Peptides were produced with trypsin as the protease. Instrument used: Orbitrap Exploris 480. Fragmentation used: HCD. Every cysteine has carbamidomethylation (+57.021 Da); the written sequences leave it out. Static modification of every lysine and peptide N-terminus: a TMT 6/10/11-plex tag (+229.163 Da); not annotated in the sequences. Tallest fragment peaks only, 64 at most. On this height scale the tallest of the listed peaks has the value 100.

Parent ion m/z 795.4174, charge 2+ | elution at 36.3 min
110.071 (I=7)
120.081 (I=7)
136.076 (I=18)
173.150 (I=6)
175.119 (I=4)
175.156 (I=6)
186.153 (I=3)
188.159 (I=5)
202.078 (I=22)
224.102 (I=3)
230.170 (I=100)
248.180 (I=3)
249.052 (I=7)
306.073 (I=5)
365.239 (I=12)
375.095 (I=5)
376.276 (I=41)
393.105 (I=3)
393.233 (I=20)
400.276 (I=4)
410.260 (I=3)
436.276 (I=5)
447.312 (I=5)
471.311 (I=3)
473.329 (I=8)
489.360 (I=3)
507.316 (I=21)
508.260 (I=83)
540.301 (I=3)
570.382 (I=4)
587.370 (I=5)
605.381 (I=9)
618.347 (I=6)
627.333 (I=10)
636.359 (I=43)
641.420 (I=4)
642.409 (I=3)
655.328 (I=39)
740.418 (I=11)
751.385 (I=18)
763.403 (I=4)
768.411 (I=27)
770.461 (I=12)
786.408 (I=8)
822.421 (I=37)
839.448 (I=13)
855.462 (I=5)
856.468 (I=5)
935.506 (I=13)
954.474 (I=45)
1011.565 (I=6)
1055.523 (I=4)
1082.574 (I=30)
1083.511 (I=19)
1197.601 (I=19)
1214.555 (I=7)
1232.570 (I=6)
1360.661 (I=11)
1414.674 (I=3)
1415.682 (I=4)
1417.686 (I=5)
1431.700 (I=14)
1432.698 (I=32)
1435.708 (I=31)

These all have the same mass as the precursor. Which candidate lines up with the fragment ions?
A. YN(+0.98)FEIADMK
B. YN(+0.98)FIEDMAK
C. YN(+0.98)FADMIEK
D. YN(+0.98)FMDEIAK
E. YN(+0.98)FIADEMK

E, namely YN(+0.98)FIADEMK. In terms of matched b and y ions, the counts are 10 for A, 11 for B, 8 for C, 9 for D and 16 for E.

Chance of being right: 0.99
Interpreted peaks: 120.081 immonium F | 136.076 immonium Y | 230.170 intact tag | 365.239 a1+ | 376.276 y1+ | 393.233 b1+ | 507.316 y2+ | 508.260 b2+ | 618.347 y3-H2O+ | 627.333 a3+ | 636.359 y3+ | 655.328 b3+ | 740.418 a4+ | 751.385 y4+ | 768.411 b4+ | 786.408 p-H2O++ | 822.421 y5+ | 839.448 b5+ | 935.506 y6+ | 954.474 b6+ | 1055.523 a7+ | 1082.574 y7+ | 1083.511 b7+ | 1197.601 y8+ | 1214.555 b8+